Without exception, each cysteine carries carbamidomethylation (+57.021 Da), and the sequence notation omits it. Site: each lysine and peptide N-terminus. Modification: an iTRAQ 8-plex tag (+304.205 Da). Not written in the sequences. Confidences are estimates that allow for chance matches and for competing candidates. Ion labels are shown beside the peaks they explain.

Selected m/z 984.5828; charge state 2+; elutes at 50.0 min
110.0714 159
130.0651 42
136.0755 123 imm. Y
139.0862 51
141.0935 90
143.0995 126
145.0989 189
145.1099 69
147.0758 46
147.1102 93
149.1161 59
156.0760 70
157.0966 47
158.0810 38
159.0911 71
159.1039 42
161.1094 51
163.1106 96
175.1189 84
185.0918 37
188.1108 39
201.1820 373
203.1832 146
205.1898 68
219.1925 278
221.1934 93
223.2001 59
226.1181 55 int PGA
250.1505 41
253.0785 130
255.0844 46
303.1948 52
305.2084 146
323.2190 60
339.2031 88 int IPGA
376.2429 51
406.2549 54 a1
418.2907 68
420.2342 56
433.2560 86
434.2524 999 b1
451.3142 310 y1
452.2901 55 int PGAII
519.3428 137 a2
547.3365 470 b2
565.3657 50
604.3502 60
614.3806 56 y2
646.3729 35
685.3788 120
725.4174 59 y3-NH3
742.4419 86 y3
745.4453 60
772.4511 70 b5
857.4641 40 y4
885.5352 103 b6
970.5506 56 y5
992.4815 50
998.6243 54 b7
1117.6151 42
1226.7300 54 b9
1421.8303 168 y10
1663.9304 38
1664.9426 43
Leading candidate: EIPGAIILDQYK (99%)
Modifications: only the fixed ones
Molecular formula: C77[13C]14H150N20[15N]2O25
Monoisotopic mass: 1967.1553 Da
Precursor mass error: -2.2 ppm
Share of listed intensity explained: 45%
Protein: Cystathionine beta-synthase (C7M84_021871, A0A3R7PF73)
Location: 182-193
Precursor neutral mass: 1967.151 Da
Residues whose order the peaks leave open: P3-A5

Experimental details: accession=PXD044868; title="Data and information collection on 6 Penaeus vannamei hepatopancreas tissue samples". Organism(s): Penaeus vannamei. Sample conditions: material: hepatopancreas; treatment: white spot syndrome virus infection; time: 12 h post infection. Digestion: trypsin. The mass spectrometer used for acquisition was Q Exactive HF.